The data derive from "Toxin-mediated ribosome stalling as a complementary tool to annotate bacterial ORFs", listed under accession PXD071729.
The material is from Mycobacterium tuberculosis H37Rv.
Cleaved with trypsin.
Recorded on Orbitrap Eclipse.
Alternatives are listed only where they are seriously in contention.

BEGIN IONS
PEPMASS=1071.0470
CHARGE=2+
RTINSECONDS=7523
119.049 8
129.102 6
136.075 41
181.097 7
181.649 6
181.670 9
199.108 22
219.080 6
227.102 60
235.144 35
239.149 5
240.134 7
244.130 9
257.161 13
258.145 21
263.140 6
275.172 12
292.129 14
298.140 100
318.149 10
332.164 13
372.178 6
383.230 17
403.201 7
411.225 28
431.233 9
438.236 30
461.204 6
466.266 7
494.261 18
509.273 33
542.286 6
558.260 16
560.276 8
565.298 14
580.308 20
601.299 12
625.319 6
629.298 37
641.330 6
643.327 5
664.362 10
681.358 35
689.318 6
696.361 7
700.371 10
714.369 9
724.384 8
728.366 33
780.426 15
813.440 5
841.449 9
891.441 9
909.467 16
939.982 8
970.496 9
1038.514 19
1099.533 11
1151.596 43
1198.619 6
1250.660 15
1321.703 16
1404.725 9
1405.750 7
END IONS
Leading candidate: YVPEALM[+15.9949]AVIEEVTAAYQK [almost certain, 99%]
Modifications: oxidation on M7
Chemical formula: C97H153N21O31S
Calculated mass: 2140.0762 Da
Error: +1.5 ppm
Cleavages seen: 13 of 18
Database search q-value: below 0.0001
Protein match: Tryptophan synthase beta chain (trpB, P9WFX9)
Organism: Mycobacterium tuberculosis
Identified fragments: 275.172 [y2 +QK], 438.236 [y3 +Y], 509.273 [y4 +A], 580.308 [y5 +A], 681.358 [y6 +T], 780.426 [y7 +V], 909.467 [y8 +E], 1038.514 [y9 +E], 1151.596 [y10 +I], 1250.660 [y11 +V], 1321.703 [y12 +A], 939.982 [y17++], 263.140 [b2 +YV], 560.276 [b5 +PEA], 129.102 [y1-H2O], 257.161 [y2-H2O], 258.145 [y2-NH3], 235.144 [a2], 244.130 [internal TAA], 298.140 [internal PEA], 318.149 [internal M[+15.9949]AV], 332.164 [internal ALM[+15.9949]], 372.178 [internal IEE], 403.201 [internal ALM[+15.9949]A], 411.225 [internal PEAL], 431.233 [internal LM[+15.9949]AV], 558.260 [internal PEALM[+15.9949]], 629.298 [internal PEALM[+15.9949]A], 136.075 [immonium Y]